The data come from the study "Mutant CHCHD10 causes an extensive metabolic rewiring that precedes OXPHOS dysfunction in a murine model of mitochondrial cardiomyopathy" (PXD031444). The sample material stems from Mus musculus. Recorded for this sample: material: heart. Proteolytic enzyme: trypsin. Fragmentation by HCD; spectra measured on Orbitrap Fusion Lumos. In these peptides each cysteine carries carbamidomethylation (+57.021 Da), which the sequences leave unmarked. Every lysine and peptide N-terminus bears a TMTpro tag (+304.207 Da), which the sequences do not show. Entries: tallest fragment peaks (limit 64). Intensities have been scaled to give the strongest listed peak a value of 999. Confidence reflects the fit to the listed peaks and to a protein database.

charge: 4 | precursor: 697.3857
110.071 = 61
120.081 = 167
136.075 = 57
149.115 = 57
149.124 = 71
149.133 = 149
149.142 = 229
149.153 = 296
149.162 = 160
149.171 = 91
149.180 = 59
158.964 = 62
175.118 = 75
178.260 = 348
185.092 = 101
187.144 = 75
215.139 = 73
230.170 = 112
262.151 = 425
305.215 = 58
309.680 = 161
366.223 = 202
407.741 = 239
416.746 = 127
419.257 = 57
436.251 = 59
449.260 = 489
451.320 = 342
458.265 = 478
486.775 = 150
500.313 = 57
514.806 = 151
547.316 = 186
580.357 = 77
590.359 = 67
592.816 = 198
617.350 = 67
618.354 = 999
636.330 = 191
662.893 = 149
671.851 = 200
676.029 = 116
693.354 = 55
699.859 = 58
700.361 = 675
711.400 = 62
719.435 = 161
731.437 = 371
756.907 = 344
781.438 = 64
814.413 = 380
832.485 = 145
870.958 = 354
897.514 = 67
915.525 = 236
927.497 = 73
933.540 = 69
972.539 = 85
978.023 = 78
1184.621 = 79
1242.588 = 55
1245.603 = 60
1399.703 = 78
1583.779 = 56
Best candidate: NAGALTTLLDLGASPDYKDSR (99%)
Theoretical neutral mass: 2785.5107 Da | Explained intensity: 54% | Bonds covered: 16 of 20 | From protein: SH3 and multiple ankyrin repeat domains protein 3 (Shank3, Q4ACU6) | Protein positions: 195-215 | Protein's organism: Mus musculus
What each peak is: 618.354 b4 | 700.361 y10 2+ | 262.151 y2 | 814.413 y12 2+ | 731.437 b5 | 870.958 y13 2+ | 756.907 y11 2+ | 915.525 b7-H2O | 671.851 y9 2+ | 592.816 y7 2+ | 636.330 y8 2+ | 547.316 b3 | 486.775 y5 2+ | 832.485 b6 | 185.092 int. SP | 972.539 y5 | 1184.621 y7 | 978.023 y15 2+ | 1399.703 y10 | 175.118 y1 | 187.144 int. LT-CO | 215.139 int. LT | 927.497 y14 2+ | 933.540 b7 | 590.359 a4 | 711.400 int. DYK | 305.215 intact tag | 136.075 immonium Y | 419.257 b1